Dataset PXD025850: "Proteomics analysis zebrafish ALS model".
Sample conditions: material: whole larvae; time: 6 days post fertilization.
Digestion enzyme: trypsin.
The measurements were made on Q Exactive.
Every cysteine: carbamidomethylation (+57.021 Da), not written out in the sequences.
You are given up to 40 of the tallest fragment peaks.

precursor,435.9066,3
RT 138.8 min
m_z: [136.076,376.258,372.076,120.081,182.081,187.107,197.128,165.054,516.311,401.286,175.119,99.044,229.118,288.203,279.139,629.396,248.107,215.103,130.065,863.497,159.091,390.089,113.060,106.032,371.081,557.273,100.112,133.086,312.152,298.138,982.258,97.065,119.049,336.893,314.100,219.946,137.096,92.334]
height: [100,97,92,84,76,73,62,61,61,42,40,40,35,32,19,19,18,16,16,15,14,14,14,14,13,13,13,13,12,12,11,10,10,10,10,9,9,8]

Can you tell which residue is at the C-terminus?
Arginine, symbol R.

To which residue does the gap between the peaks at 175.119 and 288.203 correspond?
The observed gap, 113.084, agrees with the residue mass of leucine or isoleucine (L/I), 113.084.

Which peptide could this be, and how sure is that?
- DVIDSFLDLIR, 99%

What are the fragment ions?
120.08 immonium F, 175.12 y1, 187.11 a2, 215.10 b2, 288.20 y2, 401.29 y3, 516.31 y4, 629.40 y5, 863.50 y7

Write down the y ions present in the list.
y1, y2, y3, y4, y5 and y7.

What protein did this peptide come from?
Amino acid transporter (slc1a5, D7RVS2), residues 173 to 183.